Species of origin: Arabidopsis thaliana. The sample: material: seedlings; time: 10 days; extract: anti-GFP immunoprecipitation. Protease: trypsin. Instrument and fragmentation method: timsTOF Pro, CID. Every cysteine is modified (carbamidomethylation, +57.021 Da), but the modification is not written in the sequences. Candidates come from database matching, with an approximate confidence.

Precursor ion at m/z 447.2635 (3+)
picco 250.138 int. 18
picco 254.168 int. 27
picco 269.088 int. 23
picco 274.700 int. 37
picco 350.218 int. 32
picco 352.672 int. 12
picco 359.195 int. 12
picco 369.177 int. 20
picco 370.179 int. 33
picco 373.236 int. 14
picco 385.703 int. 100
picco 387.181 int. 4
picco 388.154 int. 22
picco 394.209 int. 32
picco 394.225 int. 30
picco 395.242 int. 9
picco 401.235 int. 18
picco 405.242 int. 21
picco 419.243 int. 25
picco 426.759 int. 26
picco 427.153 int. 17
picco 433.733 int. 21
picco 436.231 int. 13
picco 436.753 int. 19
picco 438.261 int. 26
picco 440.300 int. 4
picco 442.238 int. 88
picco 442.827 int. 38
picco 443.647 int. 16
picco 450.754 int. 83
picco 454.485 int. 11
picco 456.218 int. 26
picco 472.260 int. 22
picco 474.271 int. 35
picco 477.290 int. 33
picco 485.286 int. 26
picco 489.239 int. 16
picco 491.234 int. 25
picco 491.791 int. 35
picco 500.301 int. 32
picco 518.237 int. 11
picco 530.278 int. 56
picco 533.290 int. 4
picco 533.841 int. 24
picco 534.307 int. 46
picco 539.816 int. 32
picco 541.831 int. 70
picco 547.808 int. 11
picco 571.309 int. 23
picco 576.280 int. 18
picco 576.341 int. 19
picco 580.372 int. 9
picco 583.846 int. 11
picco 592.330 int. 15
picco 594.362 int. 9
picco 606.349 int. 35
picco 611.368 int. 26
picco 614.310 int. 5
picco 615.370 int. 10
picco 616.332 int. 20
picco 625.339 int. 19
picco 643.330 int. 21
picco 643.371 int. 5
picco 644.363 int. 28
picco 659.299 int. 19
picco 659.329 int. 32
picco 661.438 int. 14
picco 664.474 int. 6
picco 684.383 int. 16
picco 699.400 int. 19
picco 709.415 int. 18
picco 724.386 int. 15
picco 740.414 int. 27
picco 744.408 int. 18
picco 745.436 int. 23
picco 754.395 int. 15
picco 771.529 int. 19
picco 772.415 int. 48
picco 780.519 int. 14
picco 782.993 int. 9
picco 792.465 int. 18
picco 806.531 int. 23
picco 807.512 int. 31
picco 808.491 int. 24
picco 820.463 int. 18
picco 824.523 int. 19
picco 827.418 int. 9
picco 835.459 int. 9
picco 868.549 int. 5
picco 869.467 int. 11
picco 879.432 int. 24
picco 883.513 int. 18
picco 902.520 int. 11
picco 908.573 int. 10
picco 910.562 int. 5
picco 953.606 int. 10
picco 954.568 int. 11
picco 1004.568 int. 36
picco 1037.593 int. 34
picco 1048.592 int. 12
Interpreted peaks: 359.195 a3 | 369.177 b3-H2O | 385.703 b6-NH3^2+ | 394.209 b6^2+ | 442.238 b7-NH3^2+ | 450.754 b7^2+ | 541.831 y9^2+ | 547.808 b9^2+ | 606.349 y10^2+ | 806.531 y7 | 953.606 y8
Sequence: KEEFPRLPPVK - 98%
Molecular formula: C63H102N16O16; Theoretical neutral mass: 1338.7660 Da; Precursor mass error: +2.0 ppm; Cleavages seen: 7 of 10; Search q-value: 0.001; Precursor neutral mass: 1338.769 Da